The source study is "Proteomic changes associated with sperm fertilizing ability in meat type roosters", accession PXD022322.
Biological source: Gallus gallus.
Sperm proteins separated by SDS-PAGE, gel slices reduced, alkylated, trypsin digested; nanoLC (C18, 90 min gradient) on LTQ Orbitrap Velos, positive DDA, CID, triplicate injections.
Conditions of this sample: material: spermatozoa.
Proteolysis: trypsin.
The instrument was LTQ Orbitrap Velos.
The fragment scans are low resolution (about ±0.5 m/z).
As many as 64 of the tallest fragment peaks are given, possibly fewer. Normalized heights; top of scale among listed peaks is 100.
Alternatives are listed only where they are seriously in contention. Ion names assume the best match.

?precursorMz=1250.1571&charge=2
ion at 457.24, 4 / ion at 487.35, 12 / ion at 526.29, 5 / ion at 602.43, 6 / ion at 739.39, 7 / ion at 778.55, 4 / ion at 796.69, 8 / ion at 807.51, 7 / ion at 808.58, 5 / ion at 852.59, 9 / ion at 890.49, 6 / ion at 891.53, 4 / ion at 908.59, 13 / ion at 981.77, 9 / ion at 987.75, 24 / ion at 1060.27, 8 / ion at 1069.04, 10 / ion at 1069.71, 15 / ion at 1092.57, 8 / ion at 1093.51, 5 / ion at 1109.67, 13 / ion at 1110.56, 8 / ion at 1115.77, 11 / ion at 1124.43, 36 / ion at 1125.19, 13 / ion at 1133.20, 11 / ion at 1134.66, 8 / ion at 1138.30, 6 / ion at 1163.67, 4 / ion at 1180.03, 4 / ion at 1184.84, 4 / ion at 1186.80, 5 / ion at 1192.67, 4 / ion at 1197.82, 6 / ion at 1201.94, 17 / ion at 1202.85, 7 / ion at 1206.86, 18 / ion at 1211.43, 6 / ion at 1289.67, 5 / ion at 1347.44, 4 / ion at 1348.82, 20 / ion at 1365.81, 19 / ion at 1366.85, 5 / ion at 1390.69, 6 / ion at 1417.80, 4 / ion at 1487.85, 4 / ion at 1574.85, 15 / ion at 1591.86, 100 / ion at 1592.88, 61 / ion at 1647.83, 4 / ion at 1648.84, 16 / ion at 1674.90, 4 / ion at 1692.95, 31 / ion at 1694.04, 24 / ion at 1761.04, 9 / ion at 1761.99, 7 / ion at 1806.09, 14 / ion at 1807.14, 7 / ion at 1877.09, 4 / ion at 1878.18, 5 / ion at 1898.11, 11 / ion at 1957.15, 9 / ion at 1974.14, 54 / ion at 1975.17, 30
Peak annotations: y4 487.35, y5 602.43, y6 739.39, y7 852.59, y8 981.77, y9 1109.67, y11 1365.81, y13 1591.86, y13(2+) 796.69, y14 1692.95, y15 1806.09, y16 1877.09, y17 1974.14, y17(2+) 987.75, y18(2+) 1069.04, y19(2+) 1133.20, y20(2+) 1201.94, b4 526.29, b7 807.51, b8 908.59, b10 1134.66, b12 1390.69, b14 1647.83, b15 1761.04, b16 1898.11, y9-17 1092.57, y11-17 1348.82, y13-17 1574.85, y14-18 1674.90, y17-17 1957.15, y18-18(2+) 1060.27, y19-18(2+) 1124.43, y20-18(2+) 1192.67, b8-18 890.49, b7+i 808.58, y9-17+i 1093.51, y9+i 1110.56, y11+i 1366.85, y13+i 1592.88, y14+i 1694.04, b15+i 1761.99, y15+i 1807.14, y16+i 1878.18, y17+i 1975.17
Plausible peptides:
  PHQYPALTPEQKQELHDIAKR, probability 99%
PTMs: none; Elemental formula: C111H175N33O33; Error: -1.3 ppm; Intensity explained: 82%; Bonds covered: 15 of 20; From protein: Fructose-bisphosphate aldolase (ALDOA, A0A8V0X7U8); Species: Gallus gallus; Precursor neutral mass: 2498.300 Da